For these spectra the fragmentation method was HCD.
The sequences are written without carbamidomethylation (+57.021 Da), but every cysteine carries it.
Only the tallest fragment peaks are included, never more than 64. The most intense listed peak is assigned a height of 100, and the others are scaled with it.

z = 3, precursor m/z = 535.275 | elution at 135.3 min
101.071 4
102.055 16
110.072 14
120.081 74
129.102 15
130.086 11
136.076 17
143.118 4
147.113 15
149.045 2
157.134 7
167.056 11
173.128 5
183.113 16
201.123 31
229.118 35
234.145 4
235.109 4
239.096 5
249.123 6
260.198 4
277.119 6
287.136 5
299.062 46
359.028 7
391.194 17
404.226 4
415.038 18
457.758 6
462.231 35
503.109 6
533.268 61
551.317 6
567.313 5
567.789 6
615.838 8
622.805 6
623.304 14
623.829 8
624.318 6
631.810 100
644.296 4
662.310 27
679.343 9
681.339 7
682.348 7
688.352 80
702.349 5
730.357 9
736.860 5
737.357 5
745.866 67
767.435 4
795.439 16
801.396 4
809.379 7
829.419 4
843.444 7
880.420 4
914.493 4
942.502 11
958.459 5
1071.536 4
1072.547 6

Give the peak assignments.
391.194	y3 +SRE
462.231	y4 +A
533.268	y5 +A
662.310	y6 +E
809.379	y7 +F
880.420	y8 +A
631.810	y11++ +PRE
688.352	y12++ +L
745.866	y13++ +D
229.118	b2 +LD
795.439	b7
942.502	b8 +F
287.136	y2-NH3
644.296	y6-H2O
622.805	y11-H2O++
679.343	y12-H2O++
736.860	y13-H2O++
737.357	y13-NH3++
201.123	a2
249.123	int(FE-CO)
277.119	int(FE)
730.357	int(PREAFE)
102.055	immonium E
120.081	immonium F

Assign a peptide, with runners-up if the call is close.
  LDLPREAFEAASRE	99%

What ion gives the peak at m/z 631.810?
m/z 631.810 is labelled y11++, which refers to the last 11 residues (PREAFEAASRE), charge 2+.